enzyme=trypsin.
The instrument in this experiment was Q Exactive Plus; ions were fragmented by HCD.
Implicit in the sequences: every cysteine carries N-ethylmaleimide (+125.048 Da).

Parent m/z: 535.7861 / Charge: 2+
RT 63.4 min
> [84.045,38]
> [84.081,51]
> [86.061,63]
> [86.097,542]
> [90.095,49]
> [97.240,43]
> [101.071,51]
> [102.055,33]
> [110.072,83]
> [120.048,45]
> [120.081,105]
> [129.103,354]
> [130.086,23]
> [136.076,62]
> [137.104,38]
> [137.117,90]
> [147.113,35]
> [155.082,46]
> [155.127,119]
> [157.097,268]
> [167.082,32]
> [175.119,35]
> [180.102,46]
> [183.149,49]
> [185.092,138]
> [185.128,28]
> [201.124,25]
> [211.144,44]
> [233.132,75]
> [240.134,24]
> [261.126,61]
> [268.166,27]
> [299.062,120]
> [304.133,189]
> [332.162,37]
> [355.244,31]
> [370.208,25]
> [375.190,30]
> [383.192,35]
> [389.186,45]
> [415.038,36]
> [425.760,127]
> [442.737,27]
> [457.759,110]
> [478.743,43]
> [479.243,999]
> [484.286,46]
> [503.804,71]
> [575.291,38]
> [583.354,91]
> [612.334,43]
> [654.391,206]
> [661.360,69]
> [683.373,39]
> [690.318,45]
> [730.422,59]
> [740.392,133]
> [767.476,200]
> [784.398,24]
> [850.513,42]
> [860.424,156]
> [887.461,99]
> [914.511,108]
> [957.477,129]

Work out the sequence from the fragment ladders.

Neutral precursor mass: 1069.558 Da, from m/z 535.7861 at charge 2+.

y ladder from the C-terminus, baseline water + proton = 19.018:
y1 155.127: +136.109 = K(+8.01)
y? 575.291: +420.164 = an unresolved gap
y? 690.318: +115.027 = D
y? 860.424: +170.106 = a gap consistent with A + V, or G + L/I
y? 957.477: +97.053 = P
Intact peptide (MH+) less the final y ion: 113.09 = L/I

b ladder, read from the N-terminal end, beginning with a proton (1.007):
b2 211.144: +210.137 = a gap consistent with L/I + P
b3 268.166: +57.022 = G

Joining the ladders at b 268.166 and y 690.318: 113.09 = L/I

Together the steps give LPGLD[420.164]K[Label:13C(6)15N(2)], with each open stretch written as its mass. Mass does not tell L from I, so L stands for either.

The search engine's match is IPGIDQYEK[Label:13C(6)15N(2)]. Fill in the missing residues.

QYE accounts for the 420.164 gap (calc. 420.164).
Total: 1069.554 Da calculated, 1069.558 Da from the precursor.

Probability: 0.99
Annotation:
155.127 → y1
575.291 → y4
690.318 → y5
860.424 → y7
957.477 → y8
479.243 → y8²⁺
211.144 → b2
268.166 → b3
137.117 → y1-H2O
183.149 → a2
383.192 → internal PGID
84.045 → imm E-H2O
86.097 → imm L/I
101.071 → imm Q
102.055 → imm E
136.076 → imm Y